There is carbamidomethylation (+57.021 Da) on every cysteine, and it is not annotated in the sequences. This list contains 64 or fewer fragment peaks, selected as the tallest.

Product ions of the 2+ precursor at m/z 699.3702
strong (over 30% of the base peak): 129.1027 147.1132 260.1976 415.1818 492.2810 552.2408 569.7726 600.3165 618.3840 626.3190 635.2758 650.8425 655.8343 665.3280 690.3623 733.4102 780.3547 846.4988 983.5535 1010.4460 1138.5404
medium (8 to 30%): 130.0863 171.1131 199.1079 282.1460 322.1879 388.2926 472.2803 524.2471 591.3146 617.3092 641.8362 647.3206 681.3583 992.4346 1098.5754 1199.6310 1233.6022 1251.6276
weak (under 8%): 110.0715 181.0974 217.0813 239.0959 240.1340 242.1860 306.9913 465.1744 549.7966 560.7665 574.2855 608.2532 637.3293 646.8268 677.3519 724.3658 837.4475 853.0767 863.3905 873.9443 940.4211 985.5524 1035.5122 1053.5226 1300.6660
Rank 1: PTTDHIDTEKLK
Confidence: 99%
Mass error: +4.3 ppm
Protein match: TIP41-like protein (TIPRL, O75663)
Protein's organism: Homo sapiens
Ions assigned:
ion	m/z
H immonium	110.0715
y(1)-H2O	129.1027
y(1)-NH3	130.0863
y(1)	147.1132
a(2)	171.1131
b(2)-H2O	181.0974
b(2)	199.1079
int TD	217.0813
y(2)-H2O	242.1860
y(2)	260.1976
b(3)-H2O	282.1460
y(3)	388.2926
b(4)	415.1818
int TEKL	472.2803
y(8)²⁺	492.2810
a(5)	524.2471
y(9)²⁺	549.7966
b(5)	552.2408
b(10)-H2O²⁺	560.7665
b(10)²⁺	569.7726
y(10)-H2O²⁺	591.3146
y(10)²⁺	600.3165
b(11)-H2O²⁺	617.3092
y(5)	618.3840
b(11)²⁺	626.3190
a(6)	637.3293
y(11)-H2O²⁺	641.8362
b(6)-H2O	647.3206
y(11)²⁺	650.8425
b(6)	665.3280
p-H2O²⁺	690.3623
y(6)	733.4102
b(7)	780.3547
y(7)	846.4988
b(8)-H2O	863.3905
y(8)	983.5535
b(9)-H2O	992.4346
b(9)	1010.4460
y(9)	1098.5754
b(10)	1138.5404
y(10)	1199.6310
b(11)	1251.6276
y(11)	1300.6660

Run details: This one is from Homo sapiens. Fragmentation type: HCD.